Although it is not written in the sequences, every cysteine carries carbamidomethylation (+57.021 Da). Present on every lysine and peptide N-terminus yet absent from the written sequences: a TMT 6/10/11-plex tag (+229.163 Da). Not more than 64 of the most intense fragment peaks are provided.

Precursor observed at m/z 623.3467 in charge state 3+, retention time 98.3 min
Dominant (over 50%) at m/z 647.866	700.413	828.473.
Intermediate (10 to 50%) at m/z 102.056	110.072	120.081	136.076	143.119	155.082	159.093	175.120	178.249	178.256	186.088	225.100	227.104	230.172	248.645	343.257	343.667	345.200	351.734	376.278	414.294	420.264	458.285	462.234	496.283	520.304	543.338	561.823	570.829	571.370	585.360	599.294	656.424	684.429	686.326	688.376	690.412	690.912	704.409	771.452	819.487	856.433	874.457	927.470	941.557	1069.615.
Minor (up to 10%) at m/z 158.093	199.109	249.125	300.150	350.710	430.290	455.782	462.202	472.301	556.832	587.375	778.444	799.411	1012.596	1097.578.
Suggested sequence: DLLEAGLAGLSHSAER
Est. probability: 99%
PTMs: only the fixed ones
Calculated mass: 1867.0002 Da
Precursor error: +9.6 ppm
Share of listed intensity explained: 49%
Bonds covered: 13 of 15
Neutral mass: 1867.018 Da
Identified fragments: 102.06 -> imm E | 110.07 -> imm H | 158.09 -> y(1)-NH3 | 175.12 -> y(1) | 225.10 -> internal-SH | 230.17 -> whole tag | 300.15 -> y(5)++ | 343.67 -> y(6)++ | 345.20 -> b(1) | 430.29 -> a(2) | 458.29 -> b(2) | 462.23 -> y(4) | 571.37 -> b(3) | 599.29 -> y(5) | 686.33 -> y(6) | 700.41 -> b(4) | 771.45 -> b(5) | 799.41 -> y(7) | 828.47 -> b(6) | 856.43 -> y(8) | 927.47 -> y(9) | 941.56 -> b(7) | 1012.60 -> b(8) | 1069.62 -> b(9) | 1097.58 -> y(11)

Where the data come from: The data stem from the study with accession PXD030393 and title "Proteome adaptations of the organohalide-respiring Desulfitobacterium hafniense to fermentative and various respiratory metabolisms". Sample species: Desulfitobacterium hafniense DCB-2. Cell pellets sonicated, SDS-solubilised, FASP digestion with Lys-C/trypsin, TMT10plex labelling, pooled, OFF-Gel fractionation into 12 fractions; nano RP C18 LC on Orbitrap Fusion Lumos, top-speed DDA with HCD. Sample details: strain: DCB-2; material: cells; extract: OFF-Gel peptide fraction; fraction: 02. Protease used: trypsin. The mass spectrometer used was Orbitrap Fusion Lumos, with HCD as the fragmentation method.